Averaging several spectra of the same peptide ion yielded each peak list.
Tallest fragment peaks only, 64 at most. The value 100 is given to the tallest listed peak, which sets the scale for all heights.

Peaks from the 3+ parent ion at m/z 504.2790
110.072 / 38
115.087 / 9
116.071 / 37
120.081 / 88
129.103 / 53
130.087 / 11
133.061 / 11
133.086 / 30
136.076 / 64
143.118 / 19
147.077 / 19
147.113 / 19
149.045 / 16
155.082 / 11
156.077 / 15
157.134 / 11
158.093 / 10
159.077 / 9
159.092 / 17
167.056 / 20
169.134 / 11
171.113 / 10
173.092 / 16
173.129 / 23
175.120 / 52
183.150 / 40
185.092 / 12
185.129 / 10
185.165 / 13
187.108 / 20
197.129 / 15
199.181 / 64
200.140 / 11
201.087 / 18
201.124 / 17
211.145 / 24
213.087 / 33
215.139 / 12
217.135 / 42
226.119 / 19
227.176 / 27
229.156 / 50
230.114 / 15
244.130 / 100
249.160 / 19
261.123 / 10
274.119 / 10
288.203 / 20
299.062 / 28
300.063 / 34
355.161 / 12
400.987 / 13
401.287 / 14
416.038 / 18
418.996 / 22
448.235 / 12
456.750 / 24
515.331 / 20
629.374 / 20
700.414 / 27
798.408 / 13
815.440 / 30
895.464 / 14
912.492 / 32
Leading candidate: LIAETAPDANNLLR
Probability: 0.99
Modifications: none
Intensity explained: 25%
Protein match: ECA polysaccharide chain length modulation protein (wzzE, P0AG00)
Ion assignments: 175.120 -> y1+; 288.203 -> y2+; 401.287 -> y3+; 515.331 -> y4+; 629.374 -> y5+; 700.414 -> y6+; 815.440 -> y7+; 912.492 -> y8+; 456.750 -> y8++; 227.176 -> b2+; 158.093 -> y1-NH3+; 798.408 -> y7-NH3+; 895.464 -> y8-NH3+; 448.235 -> y8-NH3++; 199.181 -> a2+; 355.161 -> int. APDA

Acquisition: Sample source (organism): Escherichia coli. Spectra were acquired by HCD fragmentation.